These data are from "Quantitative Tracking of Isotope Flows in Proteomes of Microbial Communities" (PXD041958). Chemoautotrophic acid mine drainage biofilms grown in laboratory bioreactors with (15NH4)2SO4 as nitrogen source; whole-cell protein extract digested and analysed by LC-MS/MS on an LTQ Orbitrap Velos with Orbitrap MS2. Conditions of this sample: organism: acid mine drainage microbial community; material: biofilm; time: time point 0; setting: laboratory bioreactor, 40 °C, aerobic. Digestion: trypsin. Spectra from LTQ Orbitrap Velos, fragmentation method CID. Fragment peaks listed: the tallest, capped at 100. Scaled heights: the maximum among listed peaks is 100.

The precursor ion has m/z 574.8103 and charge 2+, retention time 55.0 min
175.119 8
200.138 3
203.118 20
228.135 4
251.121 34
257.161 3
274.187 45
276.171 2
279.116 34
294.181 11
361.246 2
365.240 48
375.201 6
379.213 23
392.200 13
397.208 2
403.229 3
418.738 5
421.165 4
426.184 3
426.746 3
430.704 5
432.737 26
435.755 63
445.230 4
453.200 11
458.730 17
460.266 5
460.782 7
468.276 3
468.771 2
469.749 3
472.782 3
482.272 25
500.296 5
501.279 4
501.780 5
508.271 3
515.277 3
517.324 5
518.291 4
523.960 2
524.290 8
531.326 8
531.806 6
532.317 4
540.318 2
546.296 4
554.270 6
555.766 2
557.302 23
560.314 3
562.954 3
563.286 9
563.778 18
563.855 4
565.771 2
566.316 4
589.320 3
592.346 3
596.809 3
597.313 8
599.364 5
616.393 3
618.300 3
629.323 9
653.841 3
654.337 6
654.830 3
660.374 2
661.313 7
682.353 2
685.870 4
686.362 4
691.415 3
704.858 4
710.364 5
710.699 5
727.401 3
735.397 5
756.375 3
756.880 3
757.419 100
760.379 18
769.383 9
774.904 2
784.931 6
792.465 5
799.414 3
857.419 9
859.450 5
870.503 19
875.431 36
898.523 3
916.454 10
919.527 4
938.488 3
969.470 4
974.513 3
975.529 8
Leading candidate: FMLPEKEVR
Chance of being right: 99%
PTMs: none
Formula: C52H85N13O14S
Theoretical neutral mass: 1147.6060 Da
Intensity explained: 44%
Bonds covered: 7 of 8
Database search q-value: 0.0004
Stretches of unproven order: P4-E5
Assigned peaks: {"y1+": 175.12, "a2+": 251.12, "y2-NH3+": 257.16, "y2+": 274.19, "b2+": 279.12, "y6++": 379.21, "b3+": 392.20, "y3+": 403.23, "y7-H2O++": 426.75, "y7++": 435.76, "y8++": 501.28, "y8++ iso1": 501.78, "y4+": 531.33, "b5+": 618.30, "y6+": 757.42, "b7-H2O+": 857.42, "y7+": 870.50, "b7+": 875.43}